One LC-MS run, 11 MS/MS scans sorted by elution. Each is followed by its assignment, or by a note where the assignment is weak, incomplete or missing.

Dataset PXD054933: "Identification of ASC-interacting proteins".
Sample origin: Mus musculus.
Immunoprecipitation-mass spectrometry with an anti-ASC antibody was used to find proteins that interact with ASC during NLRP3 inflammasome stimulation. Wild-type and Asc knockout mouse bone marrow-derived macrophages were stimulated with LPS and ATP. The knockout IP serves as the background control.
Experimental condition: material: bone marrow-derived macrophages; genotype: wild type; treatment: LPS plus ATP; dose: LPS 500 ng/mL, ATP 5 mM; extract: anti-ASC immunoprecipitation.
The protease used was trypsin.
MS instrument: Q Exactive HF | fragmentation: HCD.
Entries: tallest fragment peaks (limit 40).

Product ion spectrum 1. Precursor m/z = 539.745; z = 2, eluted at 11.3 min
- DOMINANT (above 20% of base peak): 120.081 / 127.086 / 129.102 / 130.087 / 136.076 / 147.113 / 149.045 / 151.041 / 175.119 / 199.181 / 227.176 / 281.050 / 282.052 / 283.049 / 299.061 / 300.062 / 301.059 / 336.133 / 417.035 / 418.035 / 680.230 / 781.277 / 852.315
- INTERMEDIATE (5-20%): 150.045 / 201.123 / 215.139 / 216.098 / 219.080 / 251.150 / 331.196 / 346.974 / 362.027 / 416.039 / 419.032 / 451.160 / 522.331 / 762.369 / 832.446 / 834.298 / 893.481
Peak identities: 175.119 = y1; 336.133 = y2; 451.160 = y3; 680.230 = y6; 781.277 = y7; 852.315 = y8; 227.176 = b2; 834.298 = y8-H2O; 199.181 = a2; 216.098 = TGG internal
Proposed peptide: LLATGGDDC[+58.0055]R, highly likely

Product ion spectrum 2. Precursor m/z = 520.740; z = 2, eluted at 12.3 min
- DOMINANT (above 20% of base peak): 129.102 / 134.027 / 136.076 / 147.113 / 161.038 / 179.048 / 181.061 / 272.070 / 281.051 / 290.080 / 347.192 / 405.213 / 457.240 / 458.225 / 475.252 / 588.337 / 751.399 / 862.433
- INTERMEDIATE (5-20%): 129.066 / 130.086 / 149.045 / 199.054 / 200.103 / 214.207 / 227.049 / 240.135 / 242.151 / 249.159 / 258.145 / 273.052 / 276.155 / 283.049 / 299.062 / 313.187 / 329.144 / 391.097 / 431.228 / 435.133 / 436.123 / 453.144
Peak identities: 147.113 = y1; 276.155 = y2; 347.192 = y3; 475.252 = y4; 588.337 = y5; 751.399 = y6; 290.080 = b2; 453.144 = b3; 129.102 = y1-H2O; 130.086 = y1-NH3; 258.145 = y2-H2O; 457.240 = y4-H2O; 458.225 = y4-NH3; 862.433 = y7-NH3; 431.228 = y7-H2O(2+); 272.070 = b2-H2O; 273.052 = b2-NH3; 435.133 = b3-H2O; 134.027 = a1; 200.103 = QA internal; 242.151 = LQ internal; 313.187 = LQA internal; 329.144 = QAE internal; 405.213 = QYL internal; 136.076 = Y immonium
Proposed peptide: C[+58.0055]QYLQAEK, highly likely

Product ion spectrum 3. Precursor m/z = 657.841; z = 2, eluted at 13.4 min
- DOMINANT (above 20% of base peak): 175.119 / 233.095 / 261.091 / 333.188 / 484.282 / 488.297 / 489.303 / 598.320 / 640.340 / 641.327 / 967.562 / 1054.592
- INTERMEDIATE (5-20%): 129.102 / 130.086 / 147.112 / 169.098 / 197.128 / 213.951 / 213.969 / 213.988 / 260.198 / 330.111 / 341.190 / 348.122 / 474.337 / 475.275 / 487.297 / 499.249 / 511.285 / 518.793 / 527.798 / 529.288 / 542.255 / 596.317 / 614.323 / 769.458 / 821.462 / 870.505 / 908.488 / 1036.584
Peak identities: 147.112 = y1; 260.198 = y2; 769.458 = y7; 870.505 = y8; 967.562 = y9; 484.282 = y9(2+); 1054.592 = y10; 527.798 = y10(2+); 261.091 = b2; 348.122 = b3; 129.102 = y1-H2O; 130.086 = y1-NH3; 475.275 = y9-H2O(2+); 1036.584 = y10-H2O; 518.793 = y10-H2O(2+); 330.111 = b3-H2O; 233.095 = a2
Proposed peptide: C[+58.0055]VSPTGTHTLLK, highly likely

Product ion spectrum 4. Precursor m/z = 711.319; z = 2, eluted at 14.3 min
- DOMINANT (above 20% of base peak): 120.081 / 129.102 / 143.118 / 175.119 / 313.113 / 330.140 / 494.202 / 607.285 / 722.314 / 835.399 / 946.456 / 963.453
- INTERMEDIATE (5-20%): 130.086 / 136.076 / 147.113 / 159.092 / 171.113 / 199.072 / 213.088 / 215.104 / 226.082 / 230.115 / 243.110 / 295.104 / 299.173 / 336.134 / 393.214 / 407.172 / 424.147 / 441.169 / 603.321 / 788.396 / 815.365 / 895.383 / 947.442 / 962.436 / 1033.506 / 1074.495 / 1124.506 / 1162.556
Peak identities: 175.119 = y1; 336.134 = y2; 407.172 = y3; 494.202 = y4; 607.285 = y5; 722.314 = y6; 835.399 = y7; 963.453 = y8; 815.365 = b7; 1074.495 = y9-NH3; 199.072 = b2-H2O; 313.113 = b3-H2O; 441.169 = b4-H2O; 243.110 = NQ internal; 330.140 = SNQ internal
Proposed peptide: ESNQQLDLSAC[+58.0055]R, highly likely

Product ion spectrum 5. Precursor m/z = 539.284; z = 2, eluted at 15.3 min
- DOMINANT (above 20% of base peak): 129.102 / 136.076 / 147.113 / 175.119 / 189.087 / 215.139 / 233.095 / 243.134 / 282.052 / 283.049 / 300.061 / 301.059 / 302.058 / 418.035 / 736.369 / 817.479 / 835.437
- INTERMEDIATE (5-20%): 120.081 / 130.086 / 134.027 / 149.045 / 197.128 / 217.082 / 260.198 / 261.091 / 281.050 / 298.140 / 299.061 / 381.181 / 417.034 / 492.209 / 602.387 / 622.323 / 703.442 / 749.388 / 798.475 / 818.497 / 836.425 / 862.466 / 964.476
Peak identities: 147.113 = y1; 260.198 = y2; 602.387 = y5; 703.442 = y6; 817.479 = y7; 261.091 = b2; 129.102 = y1-H2O; 130.086 = y1-NH3; 134.027 = a1; 233.095 = a2
Proposed peptide: C[+58.0055]VNTTLQIK, highly likely

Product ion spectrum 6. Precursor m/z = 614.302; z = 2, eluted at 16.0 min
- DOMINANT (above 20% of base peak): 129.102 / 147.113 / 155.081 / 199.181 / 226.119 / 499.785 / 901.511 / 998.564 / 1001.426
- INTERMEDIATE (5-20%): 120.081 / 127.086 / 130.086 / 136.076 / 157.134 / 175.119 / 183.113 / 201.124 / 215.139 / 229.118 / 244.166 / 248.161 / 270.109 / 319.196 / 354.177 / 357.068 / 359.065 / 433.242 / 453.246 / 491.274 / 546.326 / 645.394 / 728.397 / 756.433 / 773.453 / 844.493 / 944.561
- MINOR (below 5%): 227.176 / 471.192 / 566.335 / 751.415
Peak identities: 147.113 = y1; 471.192 = y3; 1001.426 = y8; 227.176 = b2; 129.102 = y1-H2O; 130.086 = y1-NH3; 199.181 = a2; 136.076 = Y immonium
Proposed peptide: IISDNLTYC[+58.0055]K, highly likely
Further peaks fit a co-eluting peptide: IDPGAQVLNATK (2+, m/z 613.84): 229.118 = b2; 248.161 = y2; 319.196 = y3; 433.242 = y4; 546.326 = y5; 645.394 = y6; 773.453 = y7; 844.493 = y8; 901.511 = y9; 998.564 = y10

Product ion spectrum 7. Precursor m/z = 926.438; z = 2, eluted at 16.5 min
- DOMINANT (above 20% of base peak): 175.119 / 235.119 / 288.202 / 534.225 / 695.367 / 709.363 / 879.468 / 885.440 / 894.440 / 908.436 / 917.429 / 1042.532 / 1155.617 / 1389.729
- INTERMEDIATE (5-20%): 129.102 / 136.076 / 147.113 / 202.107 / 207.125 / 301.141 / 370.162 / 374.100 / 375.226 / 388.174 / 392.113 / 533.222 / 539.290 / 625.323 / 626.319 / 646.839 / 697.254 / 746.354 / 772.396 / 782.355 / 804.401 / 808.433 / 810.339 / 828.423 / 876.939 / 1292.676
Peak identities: 175.119 = y1; 709.363 = y6; 808.433 = y7; 879.468 = y8; 1042.532 = y9; 1155.617 = y10; 1292.676 = y11; 646.839 = y11(2+); 1389.729 = y12; 695.367 = y12(2+); 804.401 = y14(2+); 392.113 = b3; 810.339 = b7; 374.100 = b3-H2O; 782.355 = a7; 894.440 = precursor-CH4SO(2+); 917.429 = precursor-H2O(2+); 207.125 = PH-CO internal; 235.119 = PH internal; 136.076 = Y immonium
Proposed peptide: EDM[Oxidation]APHIYAVAQTAYR, almost certain
Bonds covered: 10 of 15 | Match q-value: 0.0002

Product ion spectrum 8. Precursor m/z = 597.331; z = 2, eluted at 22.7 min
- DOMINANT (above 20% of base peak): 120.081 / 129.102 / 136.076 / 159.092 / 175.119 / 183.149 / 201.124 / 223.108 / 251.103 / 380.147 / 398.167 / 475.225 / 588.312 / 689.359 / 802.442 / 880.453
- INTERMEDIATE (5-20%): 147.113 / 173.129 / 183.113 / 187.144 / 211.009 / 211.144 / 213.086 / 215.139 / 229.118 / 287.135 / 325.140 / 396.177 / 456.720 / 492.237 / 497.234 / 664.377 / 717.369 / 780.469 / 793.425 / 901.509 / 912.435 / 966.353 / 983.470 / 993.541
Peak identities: 175.119 = y1; 664.377 = y5; 793.425 = y6; 880.453 = y7; 993.541 = y8; 201.124 = b2; 183.113 = b2-H2O; 173.129 = a2; 120.081 = F immonium
Proposed peptide: LSLSETLFQR, almost certain
Bonds covered: 5 of 9 | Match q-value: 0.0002

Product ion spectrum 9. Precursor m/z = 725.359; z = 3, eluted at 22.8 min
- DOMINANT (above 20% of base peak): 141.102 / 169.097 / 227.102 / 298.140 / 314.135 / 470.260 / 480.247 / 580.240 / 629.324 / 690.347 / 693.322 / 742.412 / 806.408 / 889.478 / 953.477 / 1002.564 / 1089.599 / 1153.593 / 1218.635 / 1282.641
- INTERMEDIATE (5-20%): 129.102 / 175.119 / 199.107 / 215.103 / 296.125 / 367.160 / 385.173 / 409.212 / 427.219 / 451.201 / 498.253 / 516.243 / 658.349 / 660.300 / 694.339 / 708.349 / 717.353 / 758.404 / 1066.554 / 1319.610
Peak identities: 758.404 = y6; 1319.610 = y11; 660.300 = y11(2+); 215.103 = b2; 129.102 = y1-H2O
Proposed peptide: VDGQQTIIAC[+58.0055]IESHQFQAK, about even

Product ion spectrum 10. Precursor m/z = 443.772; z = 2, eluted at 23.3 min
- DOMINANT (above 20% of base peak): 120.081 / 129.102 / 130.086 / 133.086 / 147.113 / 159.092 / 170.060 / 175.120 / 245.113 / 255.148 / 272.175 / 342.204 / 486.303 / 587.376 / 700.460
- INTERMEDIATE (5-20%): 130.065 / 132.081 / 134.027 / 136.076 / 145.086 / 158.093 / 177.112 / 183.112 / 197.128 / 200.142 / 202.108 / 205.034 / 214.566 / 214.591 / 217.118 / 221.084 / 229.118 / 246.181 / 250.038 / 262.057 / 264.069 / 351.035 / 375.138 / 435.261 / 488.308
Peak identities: 147.113 = y1; 246.181 = y2; 488.308 = y4; 587.376 = y5; 700.460 = y6; 129.102 = y1-H2O; 130.086 = y1-NH3; 272.175 = a2; 435.261 = precursor-NH3(2+); 342.204 = LVE internal; 159.092 = W immonium
Proposed peptide: WLVELVK, almost certain
Bonds covered: 5 of 6 | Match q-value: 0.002

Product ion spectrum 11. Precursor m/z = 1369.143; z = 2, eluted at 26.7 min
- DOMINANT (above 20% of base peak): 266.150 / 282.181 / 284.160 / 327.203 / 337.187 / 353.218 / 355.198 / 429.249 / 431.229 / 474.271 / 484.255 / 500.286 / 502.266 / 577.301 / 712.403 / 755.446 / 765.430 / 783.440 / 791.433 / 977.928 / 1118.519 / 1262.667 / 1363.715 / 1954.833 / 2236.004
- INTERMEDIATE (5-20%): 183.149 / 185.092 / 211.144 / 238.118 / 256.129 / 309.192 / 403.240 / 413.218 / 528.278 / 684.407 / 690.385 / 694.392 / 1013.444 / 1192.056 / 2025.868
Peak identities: 577.301 = y5; 690.385 = y6; 791.433 = y7; 1262.667 = y12; 1363.715 = y13; 1954.833 = y18; 977.928 = y18(2+); 2025.868 = y19; 1013.444 = y19(2+); 2236.004 = y21; 1118.519 = y21(2+); 1192.056 = y22(2+); 256.129 = b3; 355.198 = b4; 502.266 = b5; 712.403 = b7; 783.440 = b8; 238.118 = b3-H2O; 337.187 = b4-H2O; 484.255 = b5-H2O; 694.392 = b7-H2O; 765.430 = b8-H2O; 327.203 = a4; 474.271 = a5; 684.407 = a7; 755.446 = a8; 183.149 = PL-CO internal; 185.092 = PS internal; 211.144 = PL internal; 266.150 = PSV-H2O internal; 282.181 = PLA internal; 284.160 = PSV internal; 429.249 = FPLA internal; 431.229 = PSVF internal; 528.278 = PSVFP internal
Proposed peptide: APSVFPLAPC[+58.0055]C[+58.0055]GDTPSSTVTLGC[+58.0055]LVK, highly likely